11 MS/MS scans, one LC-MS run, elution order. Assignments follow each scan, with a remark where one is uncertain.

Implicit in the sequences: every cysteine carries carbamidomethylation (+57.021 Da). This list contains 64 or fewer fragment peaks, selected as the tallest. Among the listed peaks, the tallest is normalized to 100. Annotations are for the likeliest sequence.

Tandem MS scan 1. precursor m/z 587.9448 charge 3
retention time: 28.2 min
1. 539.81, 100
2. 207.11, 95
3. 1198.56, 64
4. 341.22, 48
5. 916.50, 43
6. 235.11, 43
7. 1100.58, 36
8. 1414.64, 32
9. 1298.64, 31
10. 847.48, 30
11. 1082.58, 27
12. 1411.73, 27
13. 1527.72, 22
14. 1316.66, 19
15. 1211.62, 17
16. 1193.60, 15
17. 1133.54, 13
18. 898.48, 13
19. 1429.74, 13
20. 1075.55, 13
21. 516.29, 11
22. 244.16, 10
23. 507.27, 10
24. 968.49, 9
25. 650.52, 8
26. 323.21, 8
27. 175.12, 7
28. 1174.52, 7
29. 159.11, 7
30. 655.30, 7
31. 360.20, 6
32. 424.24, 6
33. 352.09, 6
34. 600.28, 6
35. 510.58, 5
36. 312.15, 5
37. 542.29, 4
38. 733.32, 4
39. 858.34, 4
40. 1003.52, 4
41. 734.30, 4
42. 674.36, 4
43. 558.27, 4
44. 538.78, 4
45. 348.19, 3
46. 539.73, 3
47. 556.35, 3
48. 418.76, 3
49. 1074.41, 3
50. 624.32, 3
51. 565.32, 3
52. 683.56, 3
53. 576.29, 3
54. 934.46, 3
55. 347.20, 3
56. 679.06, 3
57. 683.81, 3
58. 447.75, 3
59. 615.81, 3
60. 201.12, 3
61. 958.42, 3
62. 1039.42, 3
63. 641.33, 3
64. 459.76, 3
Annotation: {"244.16": "y2 +PK", "341.22": "y3 +P", "556.35": "y5 +SK", "347.20": "y6++ +H", "847.48": "y8 +PG", "424.24": "y8++", "1198.56": "y11 +PSS(ph)", "1414.64": "y13 +SE", "1527.72": "y14 +L", "235.11": "b2 +SF", "348.19": "b3 +L", "323.21": "y3-H2O", "916.50": "y9-H3PO4", "1100.58": "y11-H3PO4", "655.30": "y12-H2O++", "1316.66": "y13-H3PO4", "1429.74": "y14-H3PO4", "207.11": "a2", "201.12": "internal-LS", "352.09": "internal-PSS(ph)", "507.27": "internal-PGHSK"}
Rank 1: SFLSEPSS(ph)PGHSKPPK (90%); alternatively SFLSEPS(ph)SPGHSKPPK (5%)
Modified residues: phosphorylation on S8 | Mass error: -0.5 ppm | Explained intensity: 55% | Bonds covered: 8 of 15 | Protein: Protein virilizer homolog isoform X1 (virma, A0A6P6R5A0) | Residues: 1578-1593

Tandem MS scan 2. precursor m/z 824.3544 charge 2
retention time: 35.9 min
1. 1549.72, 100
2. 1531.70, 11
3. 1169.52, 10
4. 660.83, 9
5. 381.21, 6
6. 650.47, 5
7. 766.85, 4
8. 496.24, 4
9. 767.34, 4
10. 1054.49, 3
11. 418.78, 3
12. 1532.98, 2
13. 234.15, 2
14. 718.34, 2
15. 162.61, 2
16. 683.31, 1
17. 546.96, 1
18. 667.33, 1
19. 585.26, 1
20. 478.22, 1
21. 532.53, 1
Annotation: {"234.15": "y2 +SK", "381.21": "y3 +F", "496.24": "y4 +D", "767.34": "y13++", "660.83": "y12-H3PO4++", "718.34": "y13-H3PO4++", "683.31": "b6-H3PO4", "478.22": "b9-H3PO4++", "1054.49": "b10-H3PO4", "1169.52": "b11-H3PO4", "585.26": "b11-H3PO4++"}
Rank 1: NDVS(ph)RENSAVDFSK (80%); alternatively NDVSRENS(ph)AVDFSK (20%)

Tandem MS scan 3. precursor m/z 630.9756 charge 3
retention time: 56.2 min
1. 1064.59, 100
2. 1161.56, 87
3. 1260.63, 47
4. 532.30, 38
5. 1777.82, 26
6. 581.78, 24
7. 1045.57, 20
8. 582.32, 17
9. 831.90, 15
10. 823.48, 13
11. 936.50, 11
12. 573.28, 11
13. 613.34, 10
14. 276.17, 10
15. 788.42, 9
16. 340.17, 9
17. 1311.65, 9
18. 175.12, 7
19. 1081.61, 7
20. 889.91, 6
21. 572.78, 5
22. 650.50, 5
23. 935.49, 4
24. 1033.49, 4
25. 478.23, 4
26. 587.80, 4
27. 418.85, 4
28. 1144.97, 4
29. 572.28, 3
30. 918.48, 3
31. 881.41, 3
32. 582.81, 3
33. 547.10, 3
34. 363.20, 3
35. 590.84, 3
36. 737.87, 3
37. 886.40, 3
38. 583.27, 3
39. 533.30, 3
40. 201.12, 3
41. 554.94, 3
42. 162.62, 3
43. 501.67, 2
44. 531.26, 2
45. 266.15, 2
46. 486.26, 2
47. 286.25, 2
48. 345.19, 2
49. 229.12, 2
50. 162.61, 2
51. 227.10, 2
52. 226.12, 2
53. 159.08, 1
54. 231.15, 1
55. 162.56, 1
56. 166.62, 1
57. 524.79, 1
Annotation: {"175.12": "y1 +R", "533.30": "y4 +AMR", "531.26": "y9++", "587.80": "y10++ +L", "1311.65": "y11 +H", "737.87": "y12++ +Y", "831.90": "y14++ +ST", "554.94": "y14+++", "1777.82": "y15 +D", "229.12": "b2 +ID", "201.12": "a2"}
Rank 1: IDSTYHLEQVGDAMRR (90%)
Modified residues: none | Mass error: -0.2 ppm | Explained intensity: 13% | Bonds covered: 8 of 15

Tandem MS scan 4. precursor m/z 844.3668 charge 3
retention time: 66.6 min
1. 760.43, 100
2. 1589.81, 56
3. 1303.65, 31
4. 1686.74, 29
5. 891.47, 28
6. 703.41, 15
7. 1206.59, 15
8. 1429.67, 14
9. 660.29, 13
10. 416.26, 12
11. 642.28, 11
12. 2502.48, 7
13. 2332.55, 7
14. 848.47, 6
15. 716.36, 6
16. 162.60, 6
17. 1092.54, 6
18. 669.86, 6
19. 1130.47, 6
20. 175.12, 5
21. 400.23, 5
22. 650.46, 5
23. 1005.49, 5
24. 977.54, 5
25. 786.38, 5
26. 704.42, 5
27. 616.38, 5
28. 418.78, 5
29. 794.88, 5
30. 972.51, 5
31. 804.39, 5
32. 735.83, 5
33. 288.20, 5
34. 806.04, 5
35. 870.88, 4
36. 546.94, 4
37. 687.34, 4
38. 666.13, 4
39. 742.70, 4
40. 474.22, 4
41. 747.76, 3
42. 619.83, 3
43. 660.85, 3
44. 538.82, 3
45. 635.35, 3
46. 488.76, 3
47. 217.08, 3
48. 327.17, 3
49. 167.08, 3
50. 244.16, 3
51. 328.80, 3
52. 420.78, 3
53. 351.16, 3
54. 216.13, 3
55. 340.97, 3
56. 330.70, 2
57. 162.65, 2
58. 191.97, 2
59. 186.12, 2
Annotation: {"175.12": "y1 +R", "288.20": "y2 +L", "416.26": "y3 +Q", "616.38": "y5 +TV", "703.41": "y6 +S", "760.43": "y7 +G", "891.47": "y8 +M", "1092.54": "y10 +SN", "1206.59": "y12 +GG", "1303.65": "y13 +P", "735.83": "y14++ +S(ph)", "217.08": "b2 +ES", "474.22": "b4 +KE", "660.29": "b5 +W", "1429.67": "y15-H3PO4", "327.17": "b3-H2O", "642.28": "b5-H2O", "1130.47": "b10-H3PO4", "216.13": "internal-SK"}
Rank 1: ESKEWSEQGS(ph)PGGSNMGSTVQLR (95%)
Modified residues: phosphorylation on S10 | Mass error: -0.4 ppm | Explained intensity: 54% | Bonds covered: 14 of 22

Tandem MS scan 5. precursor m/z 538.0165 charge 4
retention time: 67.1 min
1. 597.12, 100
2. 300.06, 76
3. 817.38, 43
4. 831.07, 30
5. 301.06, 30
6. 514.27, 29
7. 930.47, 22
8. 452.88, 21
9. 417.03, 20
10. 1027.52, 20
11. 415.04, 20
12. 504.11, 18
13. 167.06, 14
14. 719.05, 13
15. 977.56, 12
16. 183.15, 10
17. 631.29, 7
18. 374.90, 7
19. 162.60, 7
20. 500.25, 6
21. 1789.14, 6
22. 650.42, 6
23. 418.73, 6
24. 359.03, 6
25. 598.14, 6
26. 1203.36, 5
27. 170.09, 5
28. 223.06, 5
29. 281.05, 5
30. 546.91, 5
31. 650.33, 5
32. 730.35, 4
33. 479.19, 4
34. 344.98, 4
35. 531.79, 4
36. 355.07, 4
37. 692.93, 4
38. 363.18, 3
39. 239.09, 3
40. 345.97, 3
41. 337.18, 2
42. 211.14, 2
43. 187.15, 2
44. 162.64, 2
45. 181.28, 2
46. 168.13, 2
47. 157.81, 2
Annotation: {"363.18": "y3 +SEK", "500.25": "y4 +H", "631.29": "y5 +M", "730.35": "y6 +V", "817.38": "y7 +S", "930.47": "y8 +L", "1027.52": "y9 +P", "514.27": "y9++"}
Rank 1: NMDNIKATYAPLSVMHSEK (90%)
Modified residues: none | Mass error: +1.2 ppm | Explained intensity: 22% | Bonds covered: 7 of 18

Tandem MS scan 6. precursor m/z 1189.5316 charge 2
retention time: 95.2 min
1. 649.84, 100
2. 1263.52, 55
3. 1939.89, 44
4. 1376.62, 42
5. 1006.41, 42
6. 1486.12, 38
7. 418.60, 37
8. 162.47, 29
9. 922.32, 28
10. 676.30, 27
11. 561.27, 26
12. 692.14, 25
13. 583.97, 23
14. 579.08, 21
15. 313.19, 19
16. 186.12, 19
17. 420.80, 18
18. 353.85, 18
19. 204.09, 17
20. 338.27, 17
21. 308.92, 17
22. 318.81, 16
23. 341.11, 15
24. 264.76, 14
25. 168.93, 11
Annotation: {"561.27": "y5", "676.30": "y6 +D", "1006.41": "y9 +TND", "1263.52": "y11 +EQ", "1376.62": "y12 +L", "313.19": "b3 +NVV", "186.12": "a2"}
Rank 1: NVVQMTAEELEQTNDDNSQGR (90%)
Modified residues: none | Mass error: +1.5 ppm | Explained intensity: 32% | Bonds covered: 6 of 20 | Protein: Calcitonin-1-like isoform X1 (LOC113067153, A0A6P6MFE7) | Residues: 56-76

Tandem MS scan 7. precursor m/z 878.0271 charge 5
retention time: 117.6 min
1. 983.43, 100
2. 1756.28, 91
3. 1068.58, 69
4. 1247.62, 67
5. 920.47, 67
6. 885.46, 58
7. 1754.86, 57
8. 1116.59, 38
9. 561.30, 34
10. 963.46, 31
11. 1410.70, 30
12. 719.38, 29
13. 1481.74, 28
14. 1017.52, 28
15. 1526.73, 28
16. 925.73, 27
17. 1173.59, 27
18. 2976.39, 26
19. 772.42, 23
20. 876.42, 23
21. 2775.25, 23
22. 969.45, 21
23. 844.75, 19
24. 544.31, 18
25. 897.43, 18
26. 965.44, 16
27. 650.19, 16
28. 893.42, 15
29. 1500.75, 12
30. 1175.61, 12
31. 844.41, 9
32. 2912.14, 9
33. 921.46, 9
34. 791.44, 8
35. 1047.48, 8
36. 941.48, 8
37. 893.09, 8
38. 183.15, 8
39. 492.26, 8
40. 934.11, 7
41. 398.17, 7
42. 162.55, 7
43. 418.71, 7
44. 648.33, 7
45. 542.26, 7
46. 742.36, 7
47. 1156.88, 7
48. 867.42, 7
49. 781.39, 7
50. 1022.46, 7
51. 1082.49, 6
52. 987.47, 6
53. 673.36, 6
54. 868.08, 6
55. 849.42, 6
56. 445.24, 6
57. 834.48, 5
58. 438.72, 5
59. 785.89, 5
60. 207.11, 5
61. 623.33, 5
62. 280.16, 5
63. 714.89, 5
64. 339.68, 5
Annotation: {"834.48": "y8", "1068.58": "y10 +PH", "844.41": "y23+++", "868.08": "y24+++ +A", "2976.39": "y28", "492.26": "b4", "339.68": "b5++ +W", "791.44": "b6 +L", "920.47": "b7 +E", "1017.52": "b8 +P", "1116.59": "b9 +V", "1247.62": "b10 +M", "1410.70": "b11 +Y", "1481.74": "b12 +A", "849.42": "b14++ +SE", "844.75": "y23+++ isotope"}
Rank 1: TRPHWLEPVMYASESAPERTS(ph)PSEGLSLEPHSMLSVAVK (40%); alternatively TRPHWLEPVMYASES(ph)APERTSPSEGLSLEPHSMLSVAVK (15%); alternatively TRPHWLEPVMYASESAPERTSPSEGLS(ph)LEPHSMLSVAVK (10%); alternatively TRPHWLEPVMYASESAPERTSPS(ph)EGLSLEPHSMLSVAVK (10%)

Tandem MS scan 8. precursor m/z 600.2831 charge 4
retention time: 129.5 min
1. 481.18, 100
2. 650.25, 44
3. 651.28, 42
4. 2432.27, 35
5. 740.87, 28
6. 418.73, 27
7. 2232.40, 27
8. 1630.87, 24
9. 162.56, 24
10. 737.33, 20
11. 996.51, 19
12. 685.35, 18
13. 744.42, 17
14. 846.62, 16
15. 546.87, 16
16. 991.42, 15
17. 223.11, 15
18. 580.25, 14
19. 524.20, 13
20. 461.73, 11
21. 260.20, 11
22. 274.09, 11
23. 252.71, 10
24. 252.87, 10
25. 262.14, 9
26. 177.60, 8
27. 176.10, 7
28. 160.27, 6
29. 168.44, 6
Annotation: {"260.20": "y2 +LK", "996.51": "y8", "685.35": "y11++ +EMI", "481.18": "b4", "580.25": "b5 +V", "651.28": "b6 +A", "740.87": "y12-NH3++"}
Rank 1: HNNDVASYQEMIHQLENDLK (90%)
Modified residues: none | Mass error: +0.6 ppm | Explained intensity: 38% | Bonds covered: 6 of 19 | Protein: Neurofilament medium polypeptide-like (LOC113097018, A0A6P6PBU3) | Residues: 383-402

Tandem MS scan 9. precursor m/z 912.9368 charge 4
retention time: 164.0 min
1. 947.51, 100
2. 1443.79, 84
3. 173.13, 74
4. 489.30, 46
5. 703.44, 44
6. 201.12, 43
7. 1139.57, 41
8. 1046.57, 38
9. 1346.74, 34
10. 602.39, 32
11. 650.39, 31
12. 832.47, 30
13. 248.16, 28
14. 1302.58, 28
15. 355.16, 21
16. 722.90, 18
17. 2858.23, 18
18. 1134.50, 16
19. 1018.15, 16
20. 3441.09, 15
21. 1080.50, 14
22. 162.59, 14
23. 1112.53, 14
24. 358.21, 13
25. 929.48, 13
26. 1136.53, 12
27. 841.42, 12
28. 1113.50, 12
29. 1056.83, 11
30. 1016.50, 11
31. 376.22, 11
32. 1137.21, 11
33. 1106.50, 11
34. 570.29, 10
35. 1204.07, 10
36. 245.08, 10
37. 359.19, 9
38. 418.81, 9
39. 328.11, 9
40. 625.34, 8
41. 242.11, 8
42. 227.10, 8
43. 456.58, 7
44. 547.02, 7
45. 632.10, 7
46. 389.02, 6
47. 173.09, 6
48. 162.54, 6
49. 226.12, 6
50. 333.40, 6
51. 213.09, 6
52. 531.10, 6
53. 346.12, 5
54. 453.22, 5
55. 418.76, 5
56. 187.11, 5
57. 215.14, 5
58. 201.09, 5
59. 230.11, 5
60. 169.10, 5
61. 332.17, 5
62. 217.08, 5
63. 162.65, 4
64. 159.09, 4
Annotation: {"248.16": "y2 +TK", "376.22": "y3 +Q", "489.30": "y4 +L", "602.39": "y5 +L", "703.44": "y6 +T", "832.47": "y7 +E", "947.51": "y8 +D", "1046.57": "y9 +V", "201.12": "b2 +SL", "332.17": "b3 +M", "358.21": "y3-H2O", "359.19": "y3-NH3", "173.13": "a2", "173.09": "internal-TA", "201.09": "internal-EA", "215.14": "internal-LT", "217.08": "internal-ED-CO", "227.10": "internal-PE", "230.11": "internal-QT", "245.08": "internal-ED", "328.11": "internal-DET-H2O", "346.12": "internal-DET"}
Rank 1: SLMSS(ph)PEDLTKDFEALKAEETAEVDETLLQTK (65%); alternatively SLMS(ph)SPEDLTKDFEALKAEETAEVDETLLQTK (15%); alternatively SLMSSPEDLTKDFEALKAEET(ph)AEVDETLLQTK (5%); alternatively SLMSSPEDLT(ph)KDFEALKAEETAEVDETLLQTK (5%)
Protein: Microtubule-associated protein 1B-like (LOC113049537, A0A6P6K7B5) | Residues: 828-859

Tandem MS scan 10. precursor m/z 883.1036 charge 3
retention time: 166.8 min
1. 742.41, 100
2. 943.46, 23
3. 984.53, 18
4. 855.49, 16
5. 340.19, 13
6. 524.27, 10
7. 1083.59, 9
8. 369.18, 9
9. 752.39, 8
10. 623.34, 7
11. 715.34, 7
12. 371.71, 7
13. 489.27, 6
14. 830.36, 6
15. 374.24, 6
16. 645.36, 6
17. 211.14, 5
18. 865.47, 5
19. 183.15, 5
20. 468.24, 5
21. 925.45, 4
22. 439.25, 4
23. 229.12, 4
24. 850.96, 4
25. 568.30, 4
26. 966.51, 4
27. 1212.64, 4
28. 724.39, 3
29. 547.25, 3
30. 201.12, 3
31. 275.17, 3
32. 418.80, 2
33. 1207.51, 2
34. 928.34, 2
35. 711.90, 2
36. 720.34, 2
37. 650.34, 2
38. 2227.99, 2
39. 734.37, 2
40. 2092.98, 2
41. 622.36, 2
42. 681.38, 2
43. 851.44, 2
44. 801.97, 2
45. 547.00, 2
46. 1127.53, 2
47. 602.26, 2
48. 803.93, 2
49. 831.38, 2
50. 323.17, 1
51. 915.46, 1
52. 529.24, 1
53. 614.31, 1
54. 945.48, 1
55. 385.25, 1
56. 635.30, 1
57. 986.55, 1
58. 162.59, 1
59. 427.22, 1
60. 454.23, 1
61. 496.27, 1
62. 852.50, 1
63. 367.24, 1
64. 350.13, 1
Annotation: {"275.17": "y2 +QK", "374.24": "y3 +V", "489.27": "y4 +D", "645.36": "y6 +GV", "742.41": "y7 +P", "371.71": "y7++", "855.49": "y8 +L", "984.53": "y9 +E", "1083.59": "y10 +V", "1212.64": "y11 +E", "711.90": "y13++ +PL", "803.93": "y15++ +PS", "547.25": "b6", "928.34": "b9 +S(ph)VD", "724.39": "y7-H2O", "966.51": "y9-H2O", "529.24": "b6-H2O", "715.34": "b8-H3PO4", "830.36": "b9-H3PO4", "943.46": "b10-H3PO4", "1127.53": "b12-H3PO4", "1207.51": "b12-H2O", "183.15": "internal-IP-CO", "201.12": "internal-DI-CO", "211.14": "internal-IP", "229.12": "internal-DI", "340.19": "internal-PLE", "367.24": "internal-LPGV", "369.18": "internal-PGVD", "427.22": "internal-SPLE", "439.25": "internal-PLEV", "468.24": "internal-PGVDV", "524.27": "internal-PSPLE", "568.30": "internal-PLEVE", "623.34": "internal-PSPLEV", "681.38": "internal-PLEVEL"}
Rank 1: SSMAGLS(ph)VDIPSPLEVELPGVDVQK (85%); alternatively S(ph)SMAGLSVDIPSPLEVELPGVDVQK (5%)
Modified residues: phosphorylation on S7 | Mass error: +1.0 ppm | Explained intensity: 84% | Bonds covered: 13 of 24 | Protein: Caskin-1 (LOC113044552, A0A6P6JL15) | Residues: 1352-1376

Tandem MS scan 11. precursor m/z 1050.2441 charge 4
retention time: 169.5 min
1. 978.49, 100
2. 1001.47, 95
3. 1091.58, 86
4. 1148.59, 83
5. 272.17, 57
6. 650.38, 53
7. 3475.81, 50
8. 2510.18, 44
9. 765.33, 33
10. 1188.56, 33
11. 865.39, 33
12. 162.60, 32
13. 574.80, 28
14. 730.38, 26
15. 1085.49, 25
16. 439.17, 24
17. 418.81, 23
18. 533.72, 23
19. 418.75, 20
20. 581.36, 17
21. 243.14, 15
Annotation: {"272.17": "y2 +PR", "439.17": "y3 +S(ph)", "765.33": "y6 +PQT", "865.39": "b8", "978.49": "b9 +I", "1091.58": "b10 +L", "1148.59": "b11 +G", "574.80": "b11++", "730.38": "b14-NH3++"}
Rank 1: DLPHSVSEILGLNTVTEPSAALETSEYGILES(ph)PQTS(ph)PR (20%); alternatively DLPHSVSEILGLNTVTEPS(ph)AALETSEYGILESPQTS(ph)PR (10%); alternatively DLPHSVSEILGLNTVTEPSAALETS(ph)EYGILESPQTS(ph)PR (10%); alternatively DLPHSVSEILGLNT(ph)VTEPSAALETSEYGILESPQTS(ph)PR (5%)

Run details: Sample from Carassius carassius. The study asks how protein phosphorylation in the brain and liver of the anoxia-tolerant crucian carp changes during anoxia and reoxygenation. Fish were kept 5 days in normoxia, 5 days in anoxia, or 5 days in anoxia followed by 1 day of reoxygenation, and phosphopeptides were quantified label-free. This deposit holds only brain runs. Sample details: material: brain; extract: phosphopeptides (TiO2 enrichment). Digestion of the proteins employed trypsin. Recorded on Q Exactive.